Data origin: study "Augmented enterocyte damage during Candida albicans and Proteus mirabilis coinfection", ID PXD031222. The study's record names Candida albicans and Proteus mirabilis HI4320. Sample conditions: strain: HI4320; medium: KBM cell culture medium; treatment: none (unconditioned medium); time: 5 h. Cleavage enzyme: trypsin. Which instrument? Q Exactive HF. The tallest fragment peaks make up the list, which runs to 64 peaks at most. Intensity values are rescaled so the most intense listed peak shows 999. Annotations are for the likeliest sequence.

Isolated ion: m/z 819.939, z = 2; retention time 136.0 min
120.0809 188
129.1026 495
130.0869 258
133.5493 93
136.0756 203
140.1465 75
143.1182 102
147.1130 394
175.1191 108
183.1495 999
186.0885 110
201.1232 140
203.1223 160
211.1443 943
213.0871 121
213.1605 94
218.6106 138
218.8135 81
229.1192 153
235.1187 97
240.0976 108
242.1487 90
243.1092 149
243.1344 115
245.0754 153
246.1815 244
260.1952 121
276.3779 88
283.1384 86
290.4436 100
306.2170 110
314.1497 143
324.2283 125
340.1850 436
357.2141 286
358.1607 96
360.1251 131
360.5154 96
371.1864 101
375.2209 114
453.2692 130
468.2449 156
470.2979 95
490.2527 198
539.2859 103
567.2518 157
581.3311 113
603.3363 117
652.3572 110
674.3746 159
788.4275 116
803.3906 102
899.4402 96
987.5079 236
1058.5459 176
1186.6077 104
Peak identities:
129.10  y1-H2O
130.09  y1-NH3
147.11  y1
183.15  a2
186.09  int. NA
201.12  int. LD-CO
211.14  b2
229.12  int. LD
243.11  int. QN
243.13  int. LE
245.08  int. DE
246.18  y2
306.22  b3-H2O
324.23  b3
340.19  int. PLE
357.21  y3-H2O
358.16  int. LDE
375.22  y3
453.27  b4
468.24  int. PLEQ
490.25  y4
539.29  int. PLEQA
581.33  b5
603.34  y5
652.36  b6
674.37  y6
788.43  y7
899.44  y8-NH3
987.51  y9
1058.55  y10
1186.61  y11
Putative IDs: {"LPLEQAAQNALDEVK": 0.99}
Modifications: none
Chemical formula: C71H119N19O25
Bonds covered: 12 of 14
Precursor neutral mass: 1637.863 Da